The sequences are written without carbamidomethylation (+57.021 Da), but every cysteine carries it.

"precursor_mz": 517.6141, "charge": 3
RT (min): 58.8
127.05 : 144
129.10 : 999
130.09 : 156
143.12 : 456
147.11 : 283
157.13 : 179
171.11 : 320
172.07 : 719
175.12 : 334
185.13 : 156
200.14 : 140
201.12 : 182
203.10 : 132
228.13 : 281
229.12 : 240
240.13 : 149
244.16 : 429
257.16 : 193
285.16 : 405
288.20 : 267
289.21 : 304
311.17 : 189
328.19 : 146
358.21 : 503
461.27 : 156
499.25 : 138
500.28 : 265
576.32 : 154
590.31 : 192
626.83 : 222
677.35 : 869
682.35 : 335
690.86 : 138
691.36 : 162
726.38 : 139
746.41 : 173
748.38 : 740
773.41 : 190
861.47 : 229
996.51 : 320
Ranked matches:
* VAQGAKPGEGGQLPGGK (90%)
Molecular formula: C66H111N21O22; Monoisotopic mass: 1549.8213 Da; Error: -0.5 ppm; Explained intensity: 36%; Bond coverage: 6 of 16; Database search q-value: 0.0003
Fragment annotation:
147.11 → y1+
358.21 → y4+
996.51 → y11+
626.83 → y14++
690.86 → y15++
726.38 → y16++
171.11 → b2+
129.10 → y1-H2O+
130.09 → y1-NH3+
682.35 → y15-NH3++
143.12 → a2+
257.16 → internal-GAK
691.36 → y15++ iso1

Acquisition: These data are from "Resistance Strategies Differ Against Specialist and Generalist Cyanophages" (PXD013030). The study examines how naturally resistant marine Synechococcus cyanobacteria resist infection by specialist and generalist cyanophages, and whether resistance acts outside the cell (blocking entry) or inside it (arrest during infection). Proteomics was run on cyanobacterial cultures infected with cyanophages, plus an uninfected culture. Conditions of this sample: organism: Synechococcus; treatment: cyanophage infection. Proteolysis was carried out with trypsin. Instrument: Q Exactive, HCD.